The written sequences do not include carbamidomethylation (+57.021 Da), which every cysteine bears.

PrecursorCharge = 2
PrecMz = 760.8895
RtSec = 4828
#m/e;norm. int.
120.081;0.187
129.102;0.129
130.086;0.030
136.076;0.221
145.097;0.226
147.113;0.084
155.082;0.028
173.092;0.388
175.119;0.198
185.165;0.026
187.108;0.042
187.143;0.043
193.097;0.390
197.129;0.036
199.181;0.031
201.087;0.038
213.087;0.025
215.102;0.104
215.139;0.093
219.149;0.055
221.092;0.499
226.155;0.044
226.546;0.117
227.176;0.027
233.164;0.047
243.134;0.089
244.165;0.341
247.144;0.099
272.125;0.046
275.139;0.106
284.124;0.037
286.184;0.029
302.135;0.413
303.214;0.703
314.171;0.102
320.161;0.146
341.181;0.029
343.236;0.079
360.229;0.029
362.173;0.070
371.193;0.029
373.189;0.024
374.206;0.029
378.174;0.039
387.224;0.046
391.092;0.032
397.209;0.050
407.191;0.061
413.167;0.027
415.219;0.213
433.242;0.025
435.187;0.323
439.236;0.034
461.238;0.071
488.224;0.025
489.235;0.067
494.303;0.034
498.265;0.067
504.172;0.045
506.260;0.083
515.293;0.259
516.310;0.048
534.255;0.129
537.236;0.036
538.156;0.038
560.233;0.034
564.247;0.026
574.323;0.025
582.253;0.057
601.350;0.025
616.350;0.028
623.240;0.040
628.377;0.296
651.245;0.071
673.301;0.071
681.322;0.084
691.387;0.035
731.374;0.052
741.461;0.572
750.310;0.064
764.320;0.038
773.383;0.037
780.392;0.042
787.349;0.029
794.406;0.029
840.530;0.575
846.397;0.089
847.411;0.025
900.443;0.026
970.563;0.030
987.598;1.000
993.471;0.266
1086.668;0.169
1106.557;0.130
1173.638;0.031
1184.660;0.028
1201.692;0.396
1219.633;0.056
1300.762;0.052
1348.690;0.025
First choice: TAELIFDDCIVPK (confidence 99%)
Elemental formula: C68H109N15O22S
Monoisotopic mass: 1519.7592 Da
Bond coverage: 10 of 12
From protein: Acyl-CoA dehydrogenase (Ferpe_0708, H9UBD8)
Location: 209-221
Organism: Fervidobacterium pennivorans
Neutral mass: 1519.764 Da
Order not fixed by the main ion series: T1-A2, C9-I10
Labelled peaks:
* 147.113 = y1
* 244.165 = y2
* 343.236 = y3
* 616.350 = y5
* 731.374 = y6
* 846.397 = y7
* 993.471 = y8
* 1106.557 = y9
* 1219.633 = y10
* 1348.690 = y11
* 173.092 = b2
* 302.135 = b3
* 415.219 = b4
* 129.102 = y1-18
* 130.086 = y1-17
* 226.155 = y2-18
* 155.082 = b2-18
* 284.124 = b3-18
* 397.209 = b4-18
* 145.097 = a2
* 387.224 = a4
* 314.171 = int. AEL
* 373.189 = int. CIV
* 391.092 = int. DDC
* 504.172 = int. DDCI
* 538.156 = int. FDDC
* 120.081 = immonium F

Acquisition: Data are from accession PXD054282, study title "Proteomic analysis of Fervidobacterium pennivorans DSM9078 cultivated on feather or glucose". The sample was obtained from Fervidobacterium pennivorans DSM 9078. Sample details: strain: DSM 9078; genome: CP003260. The proteins were cleaved with trypsin. Spectra from Orbitrap Exploris 480.